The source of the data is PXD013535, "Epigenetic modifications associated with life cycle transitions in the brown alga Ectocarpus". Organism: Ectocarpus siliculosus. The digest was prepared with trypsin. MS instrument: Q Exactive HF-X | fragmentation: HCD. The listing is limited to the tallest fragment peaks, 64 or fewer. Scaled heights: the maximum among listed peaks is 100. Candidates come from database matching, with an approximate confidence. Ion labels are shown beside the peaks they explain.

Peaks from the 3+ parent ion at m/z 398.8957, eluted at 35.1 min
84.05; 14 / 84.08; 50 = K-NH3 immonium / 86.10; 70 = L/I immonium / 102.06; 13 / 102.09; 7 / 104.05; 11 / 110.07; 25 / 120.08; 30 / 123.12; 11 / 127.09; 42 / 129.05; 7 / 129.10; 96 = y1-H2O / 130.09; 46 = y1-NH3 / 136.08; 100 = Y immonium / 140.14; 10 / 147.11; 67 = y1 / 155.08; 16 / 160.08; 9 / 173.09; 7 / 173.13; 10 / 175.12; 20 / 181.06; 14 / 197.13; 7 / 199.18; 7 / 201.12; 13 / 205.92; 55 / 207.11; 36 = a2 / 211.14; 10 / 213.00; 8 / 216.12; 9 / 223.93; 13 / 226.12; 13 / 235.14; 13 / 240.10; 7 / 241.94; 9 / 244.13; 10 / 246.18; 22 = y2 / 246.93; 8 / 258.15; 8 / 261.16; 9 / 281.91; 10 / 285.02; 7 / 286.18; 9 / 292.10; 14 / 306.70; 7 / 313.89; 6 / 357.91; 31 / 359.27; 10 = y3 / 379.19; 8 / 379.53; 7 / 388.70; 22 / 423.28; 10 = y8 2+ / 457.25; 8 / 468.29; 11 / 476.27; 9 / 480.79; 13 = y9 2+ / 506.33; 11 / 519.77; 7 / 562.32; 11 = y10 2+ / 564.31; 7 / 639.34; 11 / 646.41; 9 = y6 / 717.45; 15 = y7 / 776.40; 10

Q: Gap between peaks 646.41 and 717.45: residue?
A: The step is 71.04; alanine (A) has residue mass 71.04 and matches it.

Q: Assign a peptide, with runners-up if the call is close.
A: AYDKASSILVK
Probability correct: 99%